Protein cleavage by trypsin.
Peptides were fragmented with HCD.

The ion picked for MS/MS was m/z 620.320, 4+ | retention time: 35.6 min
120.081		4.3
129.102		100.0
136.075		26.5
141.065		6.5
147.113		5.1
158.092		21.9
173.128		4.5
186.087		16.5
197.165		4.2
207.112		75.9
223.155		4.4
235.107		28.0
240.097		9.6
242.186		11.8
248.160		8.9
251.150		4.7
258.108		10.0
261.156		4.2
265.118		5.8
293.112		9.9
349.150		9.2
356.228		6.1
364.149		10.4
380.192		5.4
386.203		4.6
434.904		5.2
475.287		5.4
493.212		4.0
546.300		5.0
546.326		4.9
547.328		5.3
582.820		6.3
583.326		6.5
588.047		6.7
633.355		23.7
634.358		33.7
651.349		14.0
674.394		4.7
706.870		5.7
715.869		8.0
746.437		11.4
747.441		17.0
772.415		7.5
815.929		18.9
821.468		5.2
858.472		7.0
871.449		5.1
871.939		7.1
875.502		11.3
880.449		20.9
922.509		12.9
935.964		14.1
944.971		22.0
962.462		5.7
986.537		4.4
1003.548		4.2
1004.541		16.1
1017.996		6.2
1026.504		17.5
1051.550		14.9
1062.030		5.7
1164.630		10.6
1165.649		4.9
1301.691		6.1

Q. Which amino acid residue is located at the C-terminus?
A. K = lysine.

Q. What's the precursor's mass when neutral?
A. Using (m/z − 1.00728) × 4, the mass is 2477.251 Da.

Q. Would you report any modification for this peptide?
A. No, there is none to report.

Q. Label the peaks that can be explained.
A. y1 +K (147.11), y2 +N (261.16), y4 +RE (546.30), y5 +K (674.39), y6 +F (821.47), y7 +T (922.51), y8 +E (1051.55), y9 +L (1164.63), y9²⁺ (582.82), y10 +H (1301.69), y10²⁺ (651.35), y11²⁺ +E (715.87), y12²⁺ +L (772.42), y13²⁺ +S (815.93), y14²⁺ +E (880.45), y15²⁺ +E (944.97), y16²⁺ +Y (1026.50), y17²⁺ +A (1062.03), b2 +LK (242.19), b3 +N (356.23), y1-H2O (129.10), y11-H2O²⁺ (706.87), y14-H2O²⁺ (871.45), y14-NH3²⁺ (871.94), y15-H2O²⁺ (935.96), y16-NH3²⁺ (1018.00), internal NAY (349.15), internal AYE (364.15), internal LEH (380.19), imm. F (120.08), imm. Y (136.08), y9²⁺ iso1 (583.33)

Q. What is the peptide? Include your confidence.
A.
- LKNAYEESLEHLETFKRENK [99%]

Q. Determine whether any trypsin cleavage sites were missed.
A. Yes; the enzyme missed 3, after K2, K16 and R17.

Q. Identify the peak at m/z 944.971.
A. The peak at m/z 944.971 is the ion y15²⁺, which here means the last 15 residues (EESLEHLETFKRENK), charge 2+.